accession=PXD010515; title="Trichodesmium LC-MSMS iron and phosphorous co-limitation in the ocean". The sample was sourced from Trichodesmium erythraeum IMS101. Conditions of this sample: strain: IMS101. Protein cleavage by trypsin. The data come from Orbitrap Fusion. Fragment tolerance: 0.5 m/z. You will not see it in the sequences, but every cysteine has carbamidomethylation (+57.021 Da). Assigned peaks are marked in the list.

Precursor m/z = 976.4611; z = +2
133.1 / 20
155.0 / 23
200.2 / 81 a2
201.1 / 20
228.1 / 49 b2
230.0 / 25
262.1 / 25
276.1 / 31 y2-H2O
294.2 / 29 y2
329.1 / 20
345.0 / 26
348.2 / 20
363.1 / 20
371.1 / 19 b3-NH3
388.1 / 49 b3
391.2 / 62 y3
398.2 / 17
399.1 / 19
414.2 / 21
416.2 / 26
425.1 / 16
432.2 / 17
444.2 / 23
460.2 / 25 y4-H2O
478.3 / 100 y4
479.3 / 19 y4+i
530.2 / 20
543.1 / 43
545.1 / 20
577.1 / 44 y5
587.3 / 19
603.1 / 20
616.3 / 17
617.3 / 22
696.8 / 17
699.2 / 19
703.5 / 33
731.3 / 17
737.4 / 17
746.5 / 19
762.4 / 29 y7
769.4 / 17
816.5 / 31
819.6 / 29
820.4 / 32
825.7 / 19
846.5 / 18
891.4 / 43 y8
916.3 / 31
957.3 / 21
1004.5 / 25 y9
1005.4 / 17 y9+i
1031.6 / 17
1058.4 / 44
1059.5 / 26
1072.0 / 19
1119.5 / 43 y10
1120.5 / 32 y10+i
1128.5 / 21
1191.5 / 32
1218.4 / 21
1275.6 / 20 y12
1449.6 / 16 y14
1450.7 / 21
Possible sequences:
1) NLCDSSGVDIENAVSPFK (prob. 0.99)
Mods: only the fixed ones
Formula: C82H130N22O31S
Monoisotopic mass: 1950.8993 Da
Share of listed intensity explained: 42%
Bond coverage: 12 of 17
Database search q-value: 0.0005
Protein's organism: Trichodesmium erythraeum
Observed mass: 1950.908 Da
Order not shown by the fragments: N1-L2, G7-V8, N12-A13, F17-K18